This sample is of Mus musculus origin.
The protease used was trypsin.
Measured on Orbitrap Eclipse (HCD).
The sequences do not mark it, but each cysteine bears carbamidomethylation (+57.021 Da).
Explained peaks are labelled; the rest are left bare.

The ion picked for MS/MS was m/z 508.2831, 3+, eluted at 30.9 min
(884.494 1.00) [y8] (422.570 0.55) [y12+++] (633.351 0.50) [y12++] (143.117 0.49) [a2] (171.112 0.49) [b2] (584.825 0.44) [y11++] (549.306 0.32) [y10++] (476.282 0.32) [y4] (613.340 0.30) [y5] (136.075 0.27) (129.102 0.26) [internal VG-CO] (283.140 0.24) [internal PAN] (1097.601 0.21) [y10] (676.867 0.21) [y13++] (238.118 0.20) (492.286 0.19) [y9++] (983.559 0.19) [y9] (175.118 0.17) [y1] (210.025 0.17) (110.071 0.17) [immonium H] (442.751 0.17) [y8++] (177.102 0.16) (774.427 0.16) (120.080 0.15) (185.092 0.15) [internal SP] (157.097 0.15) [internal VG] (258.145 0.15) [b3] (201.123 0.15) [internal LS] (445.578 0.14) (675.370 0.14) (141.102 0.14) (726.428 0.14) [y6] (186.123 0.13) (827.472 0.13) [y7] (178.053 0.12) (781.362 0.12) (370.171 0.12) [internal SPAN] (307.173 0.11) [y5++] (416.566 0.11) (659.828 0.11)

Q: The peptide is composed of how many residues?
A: It has 15 residues.

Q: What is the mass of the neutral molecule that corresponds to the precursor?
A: M = (m/z − 1.00728) × 3 = 1521.827 Da.

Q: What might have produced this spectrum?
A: VASPANVGTLHTLSR
Assignment confidence: very strong, 99%